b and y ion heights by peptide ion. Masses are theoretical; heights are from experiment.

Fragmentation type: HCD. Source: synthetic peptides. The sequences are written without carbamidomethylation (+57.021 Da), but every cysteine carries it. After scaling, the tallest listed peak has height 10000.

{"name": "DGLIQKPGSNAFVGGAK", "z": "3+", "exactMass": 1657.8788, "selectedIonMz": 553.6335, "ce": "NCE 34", "mass_to_charge": [1004.52,286.14,566.81,502.76,332.19,578.33,431.26,907.46,173.06,649.37,147.11,687.38,1132.61,850.44,275.17,630.84,763.41,218.15,399.22], "y": [10000,3501,2800,2300,1801,1500,1200,1200,900,800,700,700,700,500,400,400,400,200,200], "label": ["y_11","b_3","y_12²⁺","y_11²⁺","y_4","y_6","y_5","y_10","b_2","y_7","y_1","y_14²⁺","y_12","y_9","y_3","y_13²⁺","y_8","y_2","b_4"]}

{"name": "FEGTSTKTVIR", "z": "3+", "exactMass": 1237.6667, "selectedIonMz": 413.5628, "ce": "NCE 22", "mass_to_charge": [481.79,546.31,277.12,488.32,402.75,453.27,616.41,175.12,288.20,387.27], "y": [10000,4299,1300,600,400,200,200,100,100,100], "label": ["y_9²⁺","y_10²⁺","b_2","y_4","y_7²⁺","y_8²⁺","y_5","y_1","y_2","y_3"]}

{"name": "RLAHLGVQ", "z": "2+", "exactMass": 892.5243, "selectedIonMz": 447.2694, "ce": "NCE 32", "mass_to_charge": [324.70,478.29,147.08,648.39,239.65,296.19,747.46,591.37,246.14,374.23,341.23,416.25,303.17], "y": [10000,7300,5498,3601,2200,1801,1700,1600,1200,1200,1100,300,200], "label": ["b_6²⁺","b_4","y_1","b_6","b_4²⁺","b_5²⁺","b_7","b_5","y_2","b_7²⁺","b_3","y_4","y_3"]}

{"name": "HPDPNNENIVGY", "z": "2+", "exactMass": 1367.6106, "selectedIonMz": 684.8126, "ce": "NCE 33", "mass_to_charge": [918.37,1031.45,239.10,182.08,804.33,516.23,675.28,402.67,350.15,459.69,561.24,235.12,338.17,1130.52,1187.54,447.20], "y": [10000,5200,3799,3501,2300,1600,1600,1500,1000,1000,1000,900,900,700,400,200], "label": ["b_8","b_9","y_2","y_1","b_7","b_9²⁺","b_6","b_7²⁺","b_3","b_8²⁺","b_5","b_2","y_3","b_10","b_11","b_4"]}

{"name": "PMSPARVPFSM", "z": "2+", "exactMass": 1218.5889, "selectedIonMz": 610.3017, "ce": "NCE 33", "mass_to_charge": [991.50,229.10,904.47,316.13,1122.54,237.09,150.06,481.21,983.51,739.39,418.73,452.74,640.32,370.20,807.42,492.26,1070.55,535.78,384.16,580.28,736.38,320.67,496.26], "y": [10000,6602,6602,4199,3101,2500,2000,1200,1000,900,700,700,700,600,500,400,400,300,200,200,200,100,100], "label": ["y_9","b_2","y_8","b_3","y_10","y_2","y_1","y_4","b_9","b_7","b_8²⁺","y_8²⁺","b_6","b_7²⁺","y_7","b_9²⁺","b_10","b_10²⁺","y_3","y_5","y_6","b_6²⁺","y_9²⁺"]}

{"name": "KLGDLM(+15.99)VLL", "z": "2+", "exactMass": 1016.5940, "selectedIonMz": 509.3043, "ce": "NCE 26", "mass_to_charge": [773.42,674.35,337.68,886.51,245.19,132.10,387.21,527.32,443.76,414.23], "y": [10000,4099,3301,3000,2000,1899,1600,500,400,200], "label": ["b_7","b_6","b_6²⁺","b_8","y_2","y_1","b_7²⁺","b_5","b_8²⁺","b_4"]}

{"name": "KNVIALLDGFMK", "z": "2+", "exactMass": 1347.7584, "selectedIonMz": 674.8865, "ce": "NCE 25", "mass_to_charge": [894.48,1220.67,1007.56,482.24,1106.63,342.21,823.44,455.30,710.35,867.53,597.27,639.42,526.33,243.15,147.11,278.15,1202.66,1071.62,752.50,924.55,425.22,462.78,536.31,610.84], "y": [10000,9610,7918,5712,4805,4674,4416,4285,3764,2856,2467,2467,2337,2208,2077,1948,1687,1558,1428,519,260,130,130,130], "label": ["y_8","y_11","y_9","y_4","y_10","b_3","y_7","b_4","y_6","b_8","y_5","b_6","b_5","b_2","y_1","y_2","b_11","b_10","b_7","b_9","y_3","b_9²⁺","b_10²⁺","y_11²⁺"]}

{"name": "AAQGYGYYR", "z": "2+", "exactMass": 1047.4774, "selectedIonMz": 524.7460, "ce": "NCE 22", "mass_to_charge": [778.35,453.71,558.27,143.08,271.14,721.33,906.41,338.18,489.23,328.16,491.22,501.25,175.12,361.17,136.07,548.25,711.31,977.45], "y": [10000,7798,4900,2400,2300,2200,2200,1600,1500,1200,900,800,400,400,300,100,100,100], "label": ["y_6","y_7²⁺","y_4","b_2","b_3","y_5","y_7","y_2","y_8²⁺","b_4","b_5","y_3","y_1","y_5²⁺","imm(Y)","b_6","b_7","y_8"]}

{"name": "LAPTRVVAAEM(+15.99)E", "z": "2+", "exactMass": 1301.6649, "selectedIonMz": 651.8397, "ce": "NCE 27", "mass_to_charge": [559.78,295.10,1008.58,737.47,1118.55,879.54,808.50,566.21,185.13,424.14,495.18,148.06,504.80,638.40,595.30,665.28,539.33,1155.62,440.27,578.31,764.35,920.45,1021.50,1189.59], "y": [10000,6665,5400,4482,4138,4023,3447,2184,1954,1724,1724,1379,804,804,690,460,345,345,230,230,230,230,230,230], "label": ["y_10²⁺","y_2","b_10","b_7","y_10","b_9","b_8","y_5","b_2","y_3","y_4","y_1","b_10²⁺","b_6","y_11²⁺","y_6","b_5","b_11","b_9²⁺","b_11²⁺","y_7","y_8","y_9","y_11"]}

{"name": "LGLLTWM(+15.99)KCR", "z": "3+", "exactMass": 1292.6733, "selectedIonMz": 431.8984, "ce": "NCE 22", "mass_to_charge": [590.80,562.29,505.75,449.21,171.11,284.20,398.68,897.41,610.28,796.36], "y": [10000,3101,2400,1300,800,400,200,200,100,100], "label": ["y_9²⁺","y_8²⁺","y_7²⁺","y_6²⁺","b_2","b_3","y_5²⁺","y_6","y_4","y_5"]}

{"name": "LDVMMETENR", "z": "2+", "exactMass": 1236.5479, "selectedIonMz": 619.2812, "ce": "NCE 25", "mass_to_charge": [779.34,910.38,648.29,328.19,229.12,519.25,1009.44,505.23,1124.47,459.23,418.20,175.12,289.16,455.69,590.27,719.31,390.17,1063.44], "y": [10000,7500,6001,5698,5098,2800,2600,1300,1200,1000,900,800,800,600,600,300,200,200], "label": ["y_6","y_7","y_5","b_3","b_2","y_4","y_8","y_8²⁺","y_9","b_4","y_3","y_1","y_2","y_7²⁺","b_5","b_6","y_6²⁺","b_9"]}

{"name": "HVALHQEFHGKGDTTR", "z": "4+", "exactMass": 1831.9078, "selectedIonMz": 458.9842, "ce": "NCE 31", "mass_to_charge": [549.26,421.26,734.38,377.21,237.13,550.28,308.17,436.22,471.56,638.31,408.21,574.28,279.66,532.93,565.96,367.69,558.31,343.69,492.24,509.76,428.89,677.36,706.84,175.12,481.75,339.18,509.26,871.44,962.48,486.24,578.79,815.42,276.17,367.19,798.90,1018.51,386.19], "y": [10000,5317,4177,3796,3164,2913,2659,2659,2659,2405,2279,2279,2152,2152,2025,1898,1898,1646,1646,1646,1519,1519,1519,1140,1140,886,886,886,759,633,506,506,253,253,253,253,127], "label": ["y_5","b_4","y_7","y_3","b_2","b_9²⁺","b_3","y_8²⁺","y_12³⁺","y_11²⁺","b_7²⁺","y_10²⁺","b_5²⁺","y_14³⁺","y_15³⁺","y_7²⁺","b_5","b_6²⁺","y_4","y_9²⁺","b_11³⁺","y_6","y_12²⁺","y_1","b_8²⁺","y_6²⁺","y_13³⁺","y_8","b_8","b_13³⁺","b_10²⁺","b_7","y_2","b_9³⁺","y_14²⁺","y_9","b_10³⁺"]}

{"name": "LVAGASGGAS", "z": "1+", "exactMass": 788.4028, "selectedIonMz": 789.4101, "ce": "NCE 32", "mass_to_charge": [213.16,577.26,378.16,412.26,506.22,613.33,341.22,684.37,449.20,499.29,284.20,291.13], "y": [10000,9775,9111,8223,7554,7554,6445,5112,4443,3777,3555,3555], "label": ["b_2","y_8","y_5","b_5","y_7","b_8","b_4","b_9","y_6","b_6","b_3","y_4"]}